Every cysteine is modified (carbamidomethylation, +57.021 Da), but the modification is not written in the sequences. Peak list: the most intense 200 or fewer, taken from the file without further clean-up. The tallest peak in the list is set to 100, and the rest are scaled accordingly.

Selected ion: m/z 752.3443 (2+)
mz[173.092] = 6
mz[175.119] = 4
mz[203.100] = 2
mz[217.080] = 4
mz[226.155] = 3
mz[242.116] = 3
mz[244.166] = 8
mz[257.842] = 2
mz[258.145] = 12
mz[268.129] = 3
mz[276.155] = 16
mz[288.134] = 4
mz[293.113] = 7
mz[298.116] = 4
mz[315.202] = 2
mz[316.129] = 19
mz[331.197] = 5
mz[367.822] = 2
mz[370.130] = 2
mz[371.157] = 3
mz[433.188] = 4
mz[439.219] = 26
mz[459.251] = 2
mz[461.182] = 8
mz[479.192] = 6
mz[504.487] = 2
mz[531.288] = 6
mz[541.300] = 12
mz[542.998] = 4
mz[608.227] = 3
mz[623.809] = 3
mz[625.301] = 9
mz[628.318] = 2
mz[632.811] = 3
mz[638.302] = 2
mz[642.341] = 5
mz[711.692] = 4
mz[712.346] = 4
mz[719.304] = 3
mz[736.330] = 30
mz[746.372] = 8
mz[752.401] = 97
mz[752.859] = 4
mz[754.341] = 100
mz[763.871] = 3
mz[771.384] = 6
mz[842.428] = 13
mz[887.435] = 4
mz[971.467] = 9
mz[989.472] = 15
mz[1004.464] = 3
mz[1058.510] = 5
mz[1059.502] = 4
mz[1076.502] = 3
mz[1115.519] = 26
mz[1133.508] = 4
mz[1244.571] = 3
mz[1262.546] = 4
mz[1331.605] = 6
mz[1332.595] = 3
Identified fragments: 244.166: y2+, 315.202: y3+, 541.300: y5+, 642.341: y6+, 771.384: y7+, 842.428: y8+, 971.467: y9+, 1058.510: y10+, 1115.519: y11+, 1244.571: y12+, 1331.605: y13+, 173.092: b2+, 226.155: y2-H2O+, 242.116: b3-H2O+, 371.157: b4-H2O+
Possible identities: {"TASEGSEAETPEAPK": "99%"}
Mods: none
Chemical formula: C61H98N16O28
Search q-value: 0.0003
Precursor neutral mass: 1502.674 Da

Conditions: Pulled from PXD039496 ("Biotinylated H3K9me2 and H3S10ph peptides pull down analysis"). Sample species: Mus musculus. Proteins were digested with trypsin. What were the spectra measured on? Orbitrap Fusion Lumos. Where isotope peaks gave a fragment's charge, it was converted to its singly charged m/z.